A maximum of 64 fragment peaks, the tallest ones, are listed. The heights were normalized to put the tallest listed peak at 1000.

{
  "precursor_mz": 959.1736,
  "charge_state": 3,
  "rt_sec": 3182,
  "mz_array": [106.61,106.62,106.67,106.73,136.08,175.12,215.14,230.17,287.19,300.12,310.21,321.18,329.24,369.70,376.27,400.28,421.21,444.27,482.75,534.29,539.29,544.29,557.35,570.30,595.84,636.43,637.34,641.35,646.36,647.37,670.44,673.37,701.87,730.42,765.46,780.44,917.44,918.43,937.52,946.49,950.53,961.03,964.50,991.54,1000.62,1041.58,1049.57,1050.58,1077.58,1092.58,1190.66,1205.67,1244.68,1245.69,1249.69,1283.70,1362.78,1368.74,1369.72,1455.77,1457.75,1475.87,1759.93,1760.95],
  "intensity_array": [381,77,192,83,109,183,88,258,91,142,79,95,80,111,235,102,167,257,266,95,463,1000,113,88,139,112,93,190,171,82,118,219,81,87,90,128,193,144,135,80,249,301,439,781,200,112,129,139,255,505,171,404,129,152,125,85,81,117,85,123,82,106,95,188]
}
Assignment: [+229.1629]-NAEPPPELLTESYITPNPIFFTR [0.99]
Elemental formula: C131[13C]4H204N29[15N]O39; Monoisotopic mass: 2874.5007 Da; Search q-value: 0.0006; From protein: Sulfite oxidase, mitochondrial (Suox, Q07116); Protein positions: 196-218; Taxon: Rattus norvegicus; Neutral mass: 2874.499 Da; Peptide ends: one end was not made by the enzyme
Interpreted peaks:
ion	m/z
Y immonium	136.08
y1	175.12
intact tag	230.17
int EPPP	421.21
int PPPEL	534.29
b3	544.29
y4	570.30
b4	641.35
int PPPELL	647.37
y6	780.44
b7-H2O	946.49
b7	964.50
y8	991.54
b8	1077.58
y9	1092.58
b9	1190.66
y10	1205.67
y11	1368.74
y12	1455.77

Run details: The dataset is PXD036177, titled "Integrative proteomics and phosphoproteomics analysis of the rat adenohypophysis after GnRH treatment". The sample derives from Rattus norvegicus. Recorded for this sample: material: adenohypophysis; multiplexed conditions: negative control and GnRH (gonadorelin) treated. Digestion enzyme: trypsin. MS/MS on Q Exactive HF, fragmentation by HCD.